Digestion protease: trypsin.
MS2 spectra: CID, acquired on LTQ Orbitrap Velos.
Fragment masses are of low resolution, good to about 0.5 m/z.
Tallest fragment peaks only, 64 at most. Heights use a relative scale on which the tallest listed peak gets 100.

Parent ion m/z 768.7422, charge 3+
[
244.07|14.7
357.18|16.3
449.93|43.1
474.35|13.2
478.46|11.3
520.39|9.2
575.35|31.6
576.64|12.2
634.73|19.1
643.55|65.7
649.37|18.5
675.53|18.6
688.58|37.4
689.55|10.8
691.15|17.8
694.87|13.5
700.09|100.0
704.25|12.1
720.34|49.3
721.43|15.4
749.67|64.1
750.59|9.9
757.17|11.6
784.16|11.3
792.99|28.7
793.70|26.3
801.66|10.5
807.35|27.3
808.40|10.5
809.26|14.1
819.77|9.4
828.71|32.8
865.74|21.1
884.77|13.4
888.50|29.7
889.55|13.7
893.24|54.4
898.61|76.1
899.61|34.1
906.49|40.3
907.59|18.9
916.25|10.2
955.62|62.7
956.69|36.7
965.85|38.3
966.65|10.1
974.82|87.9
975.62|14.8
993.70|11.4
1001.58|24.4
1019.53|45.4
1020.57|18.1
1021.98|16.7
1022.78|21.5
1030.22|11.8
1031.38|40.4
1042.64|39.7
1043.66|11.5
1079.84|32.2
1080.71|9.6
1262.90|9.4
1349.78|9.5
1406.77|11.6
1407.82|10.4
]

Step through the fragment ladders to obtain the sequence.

Precursor m/z 768.7422, charge 3+, neutral mass 2303.205 Da.

For the y series, read from the C-terminus and start from water plus a proton (19.018):
y(n) 474.35: +455.33 = a gap (residues unknown)
y(n) 575.35: +101.00 = T
y(n) 688.58: +113.23 = L/I
y(n) 801.66: +113.08 = L/I
y(n) 898.61: +96.95 = P
y(n) 955.62: +57.01 = G
y(n) 1042.64: +87.02 = S
Going from the last y ion to the whole peptide (MH+): 1261.57 = a gap (residues unknown)

The b ladder begins at 1.007 (a proton) and is read from the N-terminus:
b2 244.07: +243.06 = possibly D + K/Q, or E + N, or G + W, or R + S (order not shown)
b3 357.18: +113.11 = L/I
b4 520.39: +163.21 = Y
b5 649.37: +128.98 = E
b6 720.34: +70.97 = A
b7 807.35: +87.01 = S
b8 906.49: +99.14 = V
b9 1019.53: +113.04 = L/I
b(n) 1349.78: +330.25 = a gap (residues unknown)
b(n) 1406.77: +56.99 = G

Given the precursor mass, the b ion at 1019.53 and the y ion at 1042.64 break bonds that are 243.05 apart: possibly D + K/Q, or E + N, or G + W, or R + S (order not shown)

Combined: {243.06}LYEASVL{243.05}SGPLLT{455.33}. These steps give only the mass of each gap. Any L could be I.

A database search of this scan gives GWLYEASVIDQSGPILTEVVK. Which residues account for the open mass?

Gap 243.06 -> GW (243.101)
Gap 243.05 -> DQ (243.086)
Gap 455.33 -> EVVK (455.274)
Its calculated mass is 2303.205 Da, and the precursor gives 2303.205.

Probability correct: 0.99
Matched peaks:
244.07  b2
357.18  b3
449.93  y8++
474.35  y4
478.46  y9++
520.39  b4
575.35  y5
643.55  y12++
649.37  b5
675.53  b12++
688.58  y6
689.55  y6 isotope
694.87  b13-H2O++
700.09  y13++
720.34  b6
721.43  b6 isotope
749.67  y14++
784.16  y15-H2O++
792.99  y15++
801.66  y7
807.35  b7
808.40  b7 isotope
809.26  b15++
828.71  y16++
865.74  b16++
888.50  b8-H2O
889.55  b8-H2O isotope
893.24  y17++
898.61  y8
899.61  y8 isotope
906.49  b8
907.59  b8 isotope
916.25  b17++
955.62  y9
956.69  y9 isotope
974.82  y18++
1001.58  b9-H2O
1019.53  b9
1020.57  b9 isotope
1030.22  b19++
1031.38  y19++
1042.64  y10
1043.66  y10 isotope
1079.84  b20++
1349.78  b12
1406.77  b13
1407.82  b13 isotope